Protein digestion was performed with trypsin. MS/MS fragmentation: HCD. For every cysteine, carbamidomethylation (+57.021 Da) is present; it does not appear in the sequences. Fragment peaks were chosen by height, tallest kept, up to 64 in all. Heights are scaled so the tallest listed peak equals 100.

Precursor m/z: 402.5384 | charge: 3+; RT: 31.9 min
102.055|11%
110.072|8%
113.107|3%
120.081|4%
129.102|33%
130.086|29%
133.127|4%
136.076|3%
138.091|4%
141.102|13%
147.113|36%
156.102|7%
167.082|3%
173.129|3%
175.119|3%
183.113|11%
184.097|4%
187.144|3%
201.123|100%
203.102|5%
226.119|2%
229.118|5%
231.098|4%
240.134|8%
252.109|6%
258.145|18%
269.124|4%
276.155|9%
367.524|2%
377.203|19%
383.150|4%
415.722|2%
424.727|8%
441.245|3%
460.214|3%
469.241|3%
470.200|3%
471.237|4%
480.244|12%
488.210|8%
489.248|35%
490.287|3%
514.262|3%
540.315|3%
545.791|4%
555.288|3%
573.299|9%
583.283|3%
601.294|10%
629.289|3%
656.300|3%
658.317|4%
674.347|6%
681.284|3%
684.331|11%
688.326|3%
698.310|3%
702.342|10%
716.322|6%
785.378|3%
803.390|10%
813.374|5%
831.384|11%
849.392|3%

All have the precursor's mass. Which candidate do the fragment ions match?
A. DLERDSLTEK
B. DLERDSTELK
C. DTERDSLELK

Result: A, DLERDSLTEK. Match counts for b and y ions: 11 for A, 9 for B and 2 for C.

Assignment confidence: very strong
Fragment assignments:
102.055 → imm. E
129.102 → y_1-H2O
130.086 → y_1-NH3
147.113 → y_1
201.123 → a_2
203.102 → internal TE-CO
229.118 → b_2
231.098 → internal TE
258.145 → y_2-H2O
276.155 → y_2
377.203 → y_3
415.722 → y_7-H2O²⁺
424.727 → y_7²⁺
480.244 → y_8-H2O²⁺
488.210 → internal ERDS
489.248 → y_8²⁺
490.287 → y_4
514.262 → b_4
545.791 → y_9²⁺
601.294 → a_5
629.289 → b_5
688.326 → a_6
698.310 → b_6-H2O
716.322 → b_6